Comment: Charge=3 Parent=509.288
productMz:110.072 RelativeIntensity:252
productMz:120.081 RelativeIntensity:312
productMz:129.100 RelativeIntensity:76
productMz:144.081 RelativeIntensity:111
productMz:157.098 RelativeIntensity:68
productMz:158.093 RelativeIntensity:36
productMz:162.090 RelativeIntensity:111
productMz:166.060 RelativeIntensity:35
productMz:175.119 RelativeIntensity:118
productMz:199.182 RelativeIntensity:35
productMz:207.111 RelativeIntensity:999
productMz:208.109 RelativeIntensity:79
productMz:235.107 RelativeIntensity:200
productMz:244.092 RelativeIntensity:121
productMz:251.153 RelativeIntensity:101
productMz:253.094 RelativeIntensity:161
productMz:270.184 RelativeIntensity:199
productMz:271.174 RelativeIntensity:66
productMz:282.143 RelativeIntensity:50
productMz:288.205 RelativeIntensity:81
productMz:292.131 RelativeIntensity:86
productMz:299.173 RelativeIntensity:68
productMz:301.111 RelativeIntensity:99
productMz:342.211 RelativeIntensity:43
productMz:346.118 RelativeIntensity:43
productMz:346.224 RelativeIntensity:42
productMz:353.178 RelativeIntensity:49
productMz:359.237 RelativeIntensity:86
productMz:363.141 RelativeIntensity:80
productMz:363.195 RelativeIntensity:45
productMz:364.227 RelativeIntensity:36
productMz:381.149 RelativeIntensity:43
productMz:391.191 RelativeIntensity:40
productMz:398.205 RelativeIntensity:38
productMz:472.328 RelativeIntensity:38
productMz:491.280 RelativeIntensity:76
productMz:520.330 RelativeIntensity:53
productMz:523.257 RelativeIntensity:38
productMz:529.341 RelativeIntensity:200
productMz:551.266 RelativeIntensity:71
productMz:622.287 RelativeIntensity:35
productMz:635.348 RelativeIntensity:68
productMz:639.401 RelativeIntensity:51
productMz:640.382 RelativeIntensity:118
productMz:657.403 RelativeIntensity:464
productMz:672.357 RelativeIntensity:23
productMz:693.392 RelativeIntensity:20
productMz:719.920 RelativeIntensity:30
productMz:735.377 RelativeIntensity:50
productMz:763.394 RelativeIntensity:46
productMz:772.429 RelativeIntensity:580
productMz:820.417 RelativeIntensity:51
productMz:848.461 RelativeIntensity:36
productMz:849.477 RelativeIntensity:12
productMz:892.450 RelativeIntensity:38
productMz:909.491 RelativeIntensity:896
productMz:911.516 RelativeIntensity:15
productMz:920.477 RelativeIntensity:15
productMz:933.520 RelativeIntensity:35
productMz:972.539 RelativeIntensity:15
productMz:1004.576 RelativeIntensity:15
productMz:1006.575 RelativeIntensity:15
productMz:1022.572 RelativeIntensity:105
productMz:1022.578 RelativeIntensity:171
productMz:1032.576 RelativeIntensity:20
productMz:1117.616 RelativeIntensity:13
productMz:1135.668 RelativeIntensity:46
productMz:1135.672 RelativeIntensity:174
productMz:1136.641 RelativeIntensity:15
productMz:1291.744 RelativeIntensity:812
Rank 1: SFGVLIHDQGIALR
Certainty: 0.99
PTMs: none
Chemical formula: C69H112N20O19
Monoisotopic mass: 1524.8413 Da
Matched intensity: 72%
Backbone bonds with an ion: 13 of 13
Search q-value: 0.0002
From protein: 2-Cys peroxiredoxin BAS1, chloroplastic (BAS1, Q96291)
Position in protein: 182-195
Peak annotations: y1 175.119; y2 288.205; y3 359.237; y4 472.328; y5 529.341; y6 657.403; y7 772.429; y8 909.491; y9 1022.572; y10 1135.668; y12 1291.744; y13²⁺ 719.920; b2 235.107; b3 292.131; b4 391.191; y1-NH3 158.093; y2-NH3 271.174; y3-NH3 342.211; y6-NH3 640.382; y8-NH3 892.450; y9-H2O 1004.576; a2 207.111; internal GV 157.098; internal DQ 244.092; internal HD 253.094; internal QGI 299.173; internal HDQ 381.149; imm(H) 110.072; imm(F) 120.081

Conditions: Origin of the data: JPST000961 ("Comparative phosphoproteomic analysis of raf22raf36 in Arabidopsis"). Species: Arabidopsis thaliana. The sample was digested using trypsin. Data were collected on TripleTOF 5600.